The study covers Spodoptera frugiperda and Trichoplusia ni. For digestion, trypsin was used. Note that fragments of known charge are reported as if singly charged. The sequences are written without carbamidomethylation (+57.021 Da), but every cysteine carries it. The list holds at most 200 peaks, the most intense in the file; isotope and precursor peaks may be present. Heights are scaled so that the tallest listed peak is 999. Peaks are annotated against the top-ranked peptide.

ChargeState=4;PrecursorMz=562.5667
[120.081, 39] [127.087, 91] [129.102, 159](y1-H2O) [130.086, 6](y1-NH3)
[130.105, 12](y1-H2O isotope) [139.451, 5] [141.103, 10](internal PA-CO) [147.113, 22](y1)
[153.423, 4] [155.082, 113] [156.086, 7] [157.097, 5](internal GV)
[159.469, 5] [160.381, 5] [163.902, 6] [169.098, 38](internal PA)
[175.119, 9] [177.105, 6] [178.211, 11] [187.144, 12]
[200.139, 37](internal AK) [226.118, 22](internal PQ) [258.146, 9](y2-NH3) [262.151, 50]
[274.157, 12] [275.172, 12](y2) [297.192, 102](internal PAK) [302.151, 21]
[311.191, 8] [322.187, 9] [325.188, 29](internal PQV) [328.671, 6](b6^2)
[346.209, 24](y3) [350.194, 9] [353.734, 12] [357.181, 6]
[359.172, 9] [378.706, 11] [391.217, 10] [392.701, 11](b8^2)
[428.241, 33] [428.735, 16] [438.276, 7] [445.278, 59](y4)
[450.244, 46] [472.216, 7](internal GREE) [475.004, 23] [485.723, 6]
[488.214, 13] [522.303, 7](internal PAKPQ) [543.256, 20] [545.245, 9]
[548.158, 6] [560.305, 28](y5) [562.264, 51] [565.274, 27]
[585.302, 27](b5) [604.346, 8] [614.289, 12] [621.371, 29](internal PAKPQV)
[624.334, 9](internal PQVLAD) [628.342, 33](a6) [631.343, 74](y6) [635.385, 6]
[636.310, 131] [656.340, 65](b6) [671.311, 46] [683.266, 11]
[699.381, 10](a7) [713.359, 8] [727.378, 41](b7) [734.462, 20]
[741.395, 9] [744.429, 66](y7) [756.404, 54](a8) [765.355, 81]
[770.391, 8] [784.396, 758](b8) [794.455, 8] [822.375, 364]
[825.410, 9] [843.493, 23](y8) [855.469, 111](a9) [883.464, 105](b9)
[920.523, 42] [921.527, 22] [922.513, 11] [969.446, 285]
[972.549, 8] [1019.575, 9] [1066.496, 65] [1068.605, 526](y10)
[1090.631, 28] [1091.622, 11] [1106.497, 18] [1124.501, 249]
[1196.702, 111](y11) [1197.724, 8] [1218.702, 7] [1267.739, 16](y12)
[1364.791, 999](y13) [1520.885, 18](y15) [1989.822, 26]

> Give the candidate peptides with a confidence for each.
#1 LGREEAAGVPAKPQVLADVAQK (almost certain)

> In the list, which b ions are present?
b5, b6, b7, b8 and b9.

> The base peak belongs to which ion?
Peak at m/z 1364.791, assigned y13: the last 13 residues (PAKPQVLADVAQK), charge 1+.

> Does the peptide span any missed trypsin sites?
After R3; 1 in total.